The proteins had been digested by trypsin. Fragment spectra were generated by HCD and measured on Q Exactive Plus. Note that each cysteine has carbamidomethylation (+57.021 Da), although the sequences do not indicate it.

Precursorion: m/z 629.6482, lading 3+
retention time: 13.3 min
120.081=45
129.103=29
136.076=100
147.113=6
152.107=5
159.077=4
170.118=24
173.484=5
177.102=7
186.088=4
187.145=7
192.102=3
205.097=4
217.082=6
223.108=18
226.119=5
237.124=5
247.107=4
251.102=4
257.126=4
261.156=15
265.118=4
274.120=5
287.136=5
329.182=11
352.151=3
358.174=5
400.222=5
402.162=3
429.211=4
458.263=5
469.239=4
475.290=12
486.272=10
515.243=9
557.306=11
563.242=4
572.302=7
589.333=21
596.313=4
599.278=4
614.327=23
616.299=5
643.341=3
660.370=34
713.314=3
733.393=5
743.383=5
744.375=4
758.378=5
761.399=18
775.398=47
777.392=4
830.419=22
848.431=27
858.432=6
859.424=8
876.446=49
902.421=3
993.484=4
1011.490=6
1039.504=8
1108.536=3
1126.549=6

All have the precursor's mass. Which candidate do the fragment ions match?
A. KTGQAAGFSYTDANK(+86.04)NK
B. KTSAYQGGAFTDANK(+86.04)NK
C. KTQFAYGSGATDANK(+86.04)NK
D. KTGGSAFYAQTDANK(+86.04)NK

A fits best.

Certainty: 0.90
Peak identities:
immonium F: 120.081
y1-18: 129.103
immonium Y: 136.076
y1: 147.113
internal TG: 159.077
internal GF-28: 177.102
internal GQ: 186.088
internal GF: 205.097
internal TD: 217.082
internal SY-28: 223.108
internal YT-28: 237.124
internal YT-18: 247.107
internal SY: 251.102
internal GQA: 257.126
y2: 261.156
internal YT: 265.118
internal TGQ: 287.136
internal NK(+86.04): 329.182
internal SYT: 352.151
internal TGQA: 358.174
internal ANK(+86.04): 400.222
internal TDAN: 402.162
y3-17: 458.263
b5-17: 469.239
y3: 475.290
b5: 486.272
b6: 557.306
y4-17: 572.302
y4: 589.333
b7-18: 596.313
b7: 614.327
y5-17: 643.341
y5: 660.370
b8-18: 743.383
b8-17: 744.375
y6-17: 758.378
b8: 761.399
y6: 775.398
b9-18: 830.419
b9: 848.431
y7-18: 858.432
y7-17: 859.424
y7: 876.446
b10-18: 993.484
b10: 1011.490
y8: 1039.504
y9-18: 1108.536
y9: 1126.549